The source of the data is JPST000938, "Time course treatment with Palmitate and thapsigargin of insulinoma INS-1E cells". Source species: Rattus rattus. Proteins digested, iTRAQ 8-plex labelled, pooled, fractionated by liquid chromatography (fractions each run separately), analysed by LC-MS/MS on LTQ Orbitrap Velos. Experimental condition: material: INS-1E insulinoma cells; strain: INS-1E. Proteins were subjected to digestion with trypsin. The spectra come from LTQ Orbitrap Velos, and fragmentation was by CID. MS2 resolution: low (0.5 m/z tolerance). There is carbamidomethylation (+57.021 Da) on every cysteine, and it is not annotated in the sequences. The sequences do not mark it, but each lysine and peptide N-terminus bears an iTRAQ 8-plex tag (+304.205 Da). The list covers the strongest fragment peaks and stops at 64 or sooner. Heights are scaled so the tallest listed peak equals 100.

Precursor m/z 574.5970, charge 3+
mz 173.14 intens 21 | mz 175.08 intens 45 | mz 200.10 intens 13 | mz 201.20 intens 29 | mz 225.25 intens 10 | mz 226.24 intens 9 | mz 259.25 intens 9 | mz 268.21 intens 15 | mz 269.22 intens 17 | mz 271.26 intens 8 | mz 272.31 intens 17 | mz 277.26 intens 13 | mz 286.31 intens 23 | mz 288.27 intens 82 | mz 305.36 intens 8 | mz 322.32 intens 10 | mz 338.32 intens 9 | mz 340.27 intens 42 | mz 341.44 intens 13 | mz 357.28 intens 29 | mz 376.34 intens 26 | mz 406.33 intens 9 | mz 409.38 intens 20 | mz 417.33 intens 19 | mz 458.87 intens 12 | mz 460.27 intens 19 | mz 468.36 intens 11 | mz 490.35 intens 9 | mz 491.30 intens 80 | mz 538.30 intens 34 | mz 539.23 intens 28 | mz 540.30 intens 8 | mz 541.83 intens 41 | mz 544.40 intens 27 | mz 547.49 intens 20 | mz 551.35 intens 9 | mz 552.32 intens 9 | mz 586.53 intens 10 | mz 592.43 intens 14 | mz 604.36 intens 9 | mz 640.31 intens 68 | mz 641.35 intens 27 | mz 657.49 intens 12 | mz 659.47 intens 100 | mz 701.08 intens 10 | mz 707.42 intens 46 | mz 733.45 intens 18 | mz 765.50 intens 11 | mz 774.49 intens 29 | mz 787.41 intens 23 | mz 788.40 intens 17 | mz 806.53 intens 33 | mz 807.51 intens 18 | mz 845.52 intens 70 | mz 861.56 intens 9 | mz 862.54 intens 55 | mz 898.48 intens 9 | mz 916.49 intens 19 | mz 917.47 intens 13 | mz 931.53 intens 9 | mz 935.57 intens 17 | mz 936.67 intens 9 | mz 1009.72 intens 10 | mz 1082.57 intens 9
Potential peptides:
- TGEDVEM(ox)ACSFR (99%)
Elemental formula: C63[13C]7H112N19[15N]O26S2
Explained intensity: 35%
Backbone bonds with an ion: 9 of 11
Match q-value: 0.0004
Precursor neutral mass: 1720.769 Da
Fragment assignments:
y1 175.08
y2 322.32
y3 409.38
y5 640.31
y6 787.41
y7 916.49
y7^2+ 458.87
b1 406.33
b3 592.43
b4 707.42
b5 806.53
b6 935.57
b6^2+ 468.36
b7 1082.57
b7^2+ 541.83
b9^2+ 657.49
b10^2+ 701.08
b11^2+ 774.49
y4-H2O 551.35
y4-NH3 552.32
b11-H2O^2+ 765.50
y5 iso1 641.35
b5 iso1 807.51
y7 iso1 917.47
b6 iso1 936.67